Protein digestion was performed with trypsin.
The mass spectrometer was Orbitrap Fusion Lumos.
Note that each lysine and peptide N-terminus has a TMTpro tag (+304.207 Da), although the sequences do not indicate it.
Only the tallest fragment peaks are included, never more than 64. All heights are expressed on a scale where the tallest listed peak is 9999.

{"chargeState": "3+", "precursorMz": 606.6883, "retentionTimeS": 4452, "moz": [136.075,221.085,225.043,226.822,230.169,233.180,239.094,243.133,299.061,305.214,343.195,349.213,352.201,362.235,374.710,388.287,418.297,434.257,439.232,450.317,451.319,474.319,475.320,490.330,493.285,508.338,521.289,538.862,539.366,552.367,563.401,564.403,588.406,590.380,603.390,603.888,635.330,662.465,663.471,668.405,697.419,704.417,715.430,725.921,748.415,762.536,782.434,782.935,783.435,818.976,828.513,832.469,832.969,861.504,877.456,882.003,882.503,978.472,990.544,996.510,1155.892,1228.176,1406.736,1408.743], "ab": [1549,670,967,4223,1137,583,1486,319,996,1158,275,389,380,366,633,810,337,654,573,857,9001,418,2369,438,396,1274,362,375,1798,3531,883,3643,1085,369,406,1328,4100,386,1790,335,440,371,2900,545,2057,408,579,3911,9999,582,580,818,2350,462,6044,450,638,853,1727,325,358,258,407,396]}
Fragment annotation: 451.319 -> y1, 877.456 -> b5, 635.330 -> b3, 552.367 -> y2, 715.430 -> y3, 748.415 -> b4, 990.544 -> b6, 136.075 -> immonium Y, 305.214 -> cleaved tag, 434.257 -> b1, 828.513 -> y4, 697.419 -> y3-H2O, 349.213 -> y3-H2O++, 521.289 -> b2
Hits:
1. ESNLELLYTK - 99%
Formula: C70[13C]14H138N14[15N]4O25; Error: -0.0 ppm; Matched intensity: 38%; Cleavages seen: 9 of 9; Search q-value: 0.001; Protein: TolA protein (Bd0676, Q6MQ11); Organism: Bdellovibrio bacteriovorus